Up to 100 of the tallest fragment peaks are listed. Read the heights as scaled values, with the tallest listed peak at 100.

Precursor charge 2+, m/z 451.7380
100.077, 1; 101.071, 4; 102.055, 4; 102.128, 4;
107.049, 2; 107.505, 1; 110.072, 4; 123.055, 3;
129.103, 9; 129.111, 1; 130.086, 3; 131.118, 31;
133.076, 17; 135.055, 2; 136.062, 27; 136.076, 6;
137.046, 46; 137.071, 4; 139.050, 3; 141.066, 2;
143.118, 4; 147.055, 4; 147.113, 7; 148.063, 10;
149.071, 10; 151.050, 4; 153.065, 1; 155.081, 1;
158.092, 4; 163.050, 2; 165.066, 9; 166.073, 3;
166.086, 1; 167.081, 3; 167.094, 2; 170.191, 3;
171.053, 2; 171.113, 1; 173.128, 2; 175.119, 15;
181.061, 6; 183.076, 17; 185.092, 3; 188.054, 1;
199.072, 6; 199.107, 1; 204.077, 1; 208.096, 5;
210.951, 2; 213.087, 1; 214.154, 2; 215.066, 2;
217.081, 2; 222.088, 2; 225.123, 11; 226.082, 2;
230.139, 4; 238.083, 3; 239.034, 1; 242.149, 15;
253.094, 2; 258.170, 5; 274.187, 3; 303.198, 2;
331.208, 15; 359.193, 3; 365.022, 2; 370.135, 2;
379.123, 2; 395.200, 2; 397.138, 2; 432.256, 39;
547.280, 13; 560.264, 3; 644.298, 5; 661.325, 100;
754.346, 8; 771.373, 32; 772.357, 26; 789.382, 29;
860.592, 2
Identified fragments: 175.119 (y1 +R), 274.187 (y2 +V), 331.208 (y3 +G), 432.256 (y4 +T), 547.280 (y5 +D), 661.325 (y6 +N), 789.382 (y7 +Q), 395.200 (y7++), 242.149 (b2 +IQ), 158.092 (y1-NH3), 644.298 (y6-NH3), 771.373 (y7-H2O), 772.357 (y7-NH3), 225.123 (b2-NH3), 214.154 (a2), 199.072 (internal DT-H2O), 217.081 (internal DT), 101.071 (immonium Q)
Best match: IQNDTGVR, probability 99%
Molecular formula: C36H63N13O14; Monoisotopic mass: 901.4617 Da; Intensity explained: 50%; Backbone bonds with an ion: 7 of 7; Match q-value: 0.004; Protein: Far upstream element-binding protein 1 isoform X1 (fubp1, A0AB32TXQ2); Species: Danio rerio; Neutral mass: 901.461 Da; Order not shown by the fragments: none

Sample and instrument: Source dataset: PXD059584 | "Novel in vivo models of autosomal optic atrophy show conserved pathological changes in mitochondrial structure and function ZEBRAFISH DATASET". The sample material stems from Danio rerio. Sample conditions: material: larval heads. Proteolysis: trypsin. Source instrument: Q Exactive. Multiply charged fragments may be listed at their singly charged m/z, since the data were charge-deconvoluted.